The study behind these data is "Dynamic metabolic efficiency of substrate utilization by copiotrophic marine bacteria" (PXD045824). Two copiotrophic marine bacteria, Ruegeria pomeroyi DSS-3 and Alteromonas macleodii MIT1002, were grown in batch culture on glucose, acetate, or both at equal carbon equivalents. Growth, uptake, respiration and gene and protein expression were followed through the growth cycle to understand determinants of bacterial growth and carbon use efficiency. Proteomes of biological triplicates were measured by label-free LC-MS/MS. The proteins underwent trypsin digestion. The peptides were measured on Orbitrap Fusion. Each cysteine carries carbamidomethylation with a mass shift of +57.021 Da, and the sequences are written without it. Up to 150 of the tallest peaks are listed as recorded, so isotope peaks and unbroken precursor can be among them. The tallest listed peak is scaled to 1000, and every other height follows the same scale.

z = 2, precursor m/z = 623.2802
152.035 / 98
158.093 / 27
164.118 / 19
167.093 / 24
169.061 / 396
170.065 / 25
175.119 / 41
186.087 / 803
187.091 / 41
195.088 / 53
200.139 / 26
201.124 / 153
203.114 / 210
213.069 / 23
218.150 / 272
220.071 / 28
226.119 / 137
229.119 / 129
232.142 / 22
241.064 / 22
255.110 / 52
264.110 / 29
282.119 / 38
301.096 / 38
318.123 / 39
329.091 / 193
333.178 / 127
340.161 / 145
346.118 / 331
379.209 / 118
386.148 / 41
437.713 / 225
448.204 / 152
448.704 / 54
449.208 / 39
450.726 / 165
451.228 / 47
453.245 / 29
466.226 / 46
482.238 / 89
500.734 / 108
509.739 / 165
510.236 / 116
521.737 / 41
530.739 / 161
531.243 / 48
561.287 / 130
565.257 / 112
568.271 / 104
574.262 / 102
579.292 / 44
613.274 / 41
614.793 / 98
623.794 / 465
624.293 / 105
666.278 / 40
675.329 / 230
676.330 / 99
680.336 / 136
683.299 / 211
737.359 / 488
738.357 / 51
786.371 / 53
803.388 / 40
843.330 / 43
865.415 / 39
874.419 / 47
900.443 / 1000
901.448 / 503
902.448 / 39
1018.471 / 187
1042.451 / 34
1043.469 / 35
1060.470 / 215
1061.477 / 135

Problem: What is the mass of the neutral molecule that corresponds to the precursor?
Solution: M = (m/z − 1.00728) × 2 = 1244.546 Da.

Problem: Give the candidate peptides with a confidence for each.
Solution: GQCPQNLDDAK
Probability correct: 0.99

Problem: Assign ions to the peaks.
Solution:
  900.443 y8
  186.087 b2
  901.448 y8 M+1
  169.061 b2-NH3
  346.118 b3
  218.150 y2
  675.329 y6
  1060.470 y9
  683.299 PQNLDD internal
  329.091 b3-NH3
  450.726 y8++
  530.739 y9++
  201.124 y2-NH3
  448.204 y4
  340.161 PQN internal
  226.119 PQ internal
  1061.477 y9 M+1
  561.287 y5
  333.178 y3
  568.271 PQNLD internal
  676.330 y6 M+1
  786.371 y7-NH3
  531.243 y9++ M+1
  451.228 y8++ M+1
  187.091 b2 M+1
  386.148 QCP internal
  521.737 y9-H2O++
  803.388 y7
  902.448 y8 M+2
  318.123 a3
  449.208 y4 M+1
  1042.451 y9-H2O
  453.245 PQNL internal
  158.093 a2
  200.139 y2-H2O
  170.065 b2-NH3 M+1
Further peaks fit a co-eluting peptide: VESGHGTAEFGR [z=2] - y1 175.119, b2 229.119, y2 232.142, y3 379.209, y5 579.292, y6 680.336, y7 737.359, y8 874.419, y10 1018.471